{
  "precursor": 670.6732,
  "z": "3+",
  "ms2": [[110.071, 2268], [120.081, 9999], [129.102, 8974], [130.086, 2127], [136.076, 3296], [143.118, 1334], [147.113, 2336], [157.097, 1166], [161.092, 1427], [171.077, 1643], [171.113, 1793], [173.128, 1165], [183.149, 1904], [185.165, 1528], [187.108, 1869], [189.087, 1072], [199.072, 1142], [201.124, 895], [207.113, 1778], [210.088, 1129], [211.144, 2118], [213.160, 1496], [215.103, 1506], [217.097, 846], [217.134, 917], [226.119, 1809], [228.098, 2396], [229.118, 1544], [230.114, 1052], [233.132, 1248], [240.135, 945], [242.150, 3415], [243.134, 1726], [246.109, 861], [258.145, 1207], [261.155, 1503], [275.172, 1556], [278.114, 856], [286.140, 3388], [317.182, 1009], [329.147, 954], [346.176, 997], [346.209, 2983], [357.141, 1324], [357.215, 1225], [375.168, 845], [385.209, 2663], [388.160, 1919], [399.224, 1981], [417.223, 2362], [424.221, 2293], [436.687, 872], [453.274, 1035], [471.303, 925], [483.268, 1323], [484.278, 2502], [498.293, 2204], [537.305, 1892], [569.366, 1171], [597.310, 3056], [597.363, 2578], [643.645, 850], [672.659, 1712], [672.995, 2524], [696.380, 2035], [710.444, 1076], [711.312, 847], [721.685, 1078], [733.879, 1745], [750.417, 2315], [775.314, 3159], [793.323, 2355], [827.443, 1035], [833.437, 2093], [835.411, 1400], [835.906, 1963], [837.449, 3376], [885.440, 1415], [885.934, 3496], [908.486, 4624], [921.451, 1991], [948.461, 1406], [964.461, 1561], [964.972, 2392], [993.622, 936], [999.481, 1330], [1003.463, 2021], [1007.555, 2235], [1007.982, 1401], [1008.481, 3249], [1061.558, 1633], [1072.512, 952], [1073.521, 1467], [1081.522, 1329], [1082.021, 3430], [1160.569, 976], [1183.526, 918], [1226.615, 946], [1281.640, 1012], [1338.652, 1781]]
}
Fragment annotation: 147.113: y1 +K | 261.155: y2 +N | 424.221: y3 +Y | 537.305: y4 +I | 750.417: y7 +GGV | 837.449: y8 +S | 908.486: y9 +A | 1007.555: y10 +V | 793.323: b7 | 1003.463: b9 +PL | 129.102: y1-18 | 130.086: y1-17 | 775.314: b7-18 | 233.132: a2 | 136.076: immonium Y
Candidates, best first:
1) M[+15.9949]LGDC[+57.0215]LSPLVASGGVIYNK - confident
Mods: oxidation on M1 and carbamidomethylation on C5
Chemical formula: C87H144N22O28S2
Monoisotopic mass: 2008.9962 Da
Precursor mass error: +0.8 ppm
Bonds covered: 9 of 18

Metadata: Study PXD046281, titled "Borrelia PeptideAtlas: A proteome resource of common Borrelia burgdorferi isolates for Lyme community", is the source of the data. The sample comes from Borreliella burgdorferi. The sample: run type: fraction series; strain: B31-5A4; extract: total proteome, high pH reversed-phase fractionation; fraction: fraction 10.